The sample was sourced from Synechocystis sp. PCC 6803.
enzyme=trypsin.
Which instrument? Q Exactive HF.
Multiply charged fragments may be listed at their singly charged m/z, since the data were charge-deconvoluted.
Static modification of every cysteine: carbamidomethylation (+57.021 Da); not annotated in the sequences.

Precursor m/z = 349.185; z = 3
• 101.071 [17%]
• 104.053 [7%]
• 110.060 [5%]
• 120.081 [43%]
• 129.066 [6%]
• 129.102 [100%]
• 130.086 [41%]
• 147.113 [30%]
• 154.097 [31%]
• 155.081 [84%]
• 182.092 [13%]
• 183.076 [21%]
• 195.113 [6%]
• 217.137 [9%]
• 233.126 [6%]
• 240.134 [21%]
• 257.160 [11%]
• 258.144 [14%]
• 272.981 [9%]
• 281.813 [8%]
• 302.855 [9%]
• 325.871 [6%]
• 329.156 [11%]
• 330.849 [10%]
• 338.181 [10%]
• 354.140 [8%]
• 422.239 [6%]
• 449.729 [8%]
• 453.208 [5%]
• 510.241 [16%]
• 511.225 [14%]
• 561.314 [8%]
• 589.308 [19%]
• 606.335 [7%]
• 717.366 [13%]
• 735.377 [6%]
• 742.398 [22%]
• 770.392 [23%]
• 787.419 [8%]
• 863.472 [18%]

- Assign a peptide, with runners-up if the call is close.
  {"[Gln->pyro-Glu]-QAGDRLFQK": "99%"}

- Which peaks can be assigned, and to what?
  y1	147.113
y3	422.239
y7	863.472
b2	183.076
b5	511.225
y1-18	129.102
y1-17	130.086
y2-18	257.160
y2-17	258.144
a2	155.081
int(GDR)	329.156
imm(Q)	101.071
imm(F)	120.081

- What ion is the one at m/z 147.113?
  m/z 147.113 is assigned as y1, that is, the last residue (K), charge 1+.

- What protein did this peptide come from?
  Allophycocyanin alpha chain (apcA, Q01951), residues 53 to 61.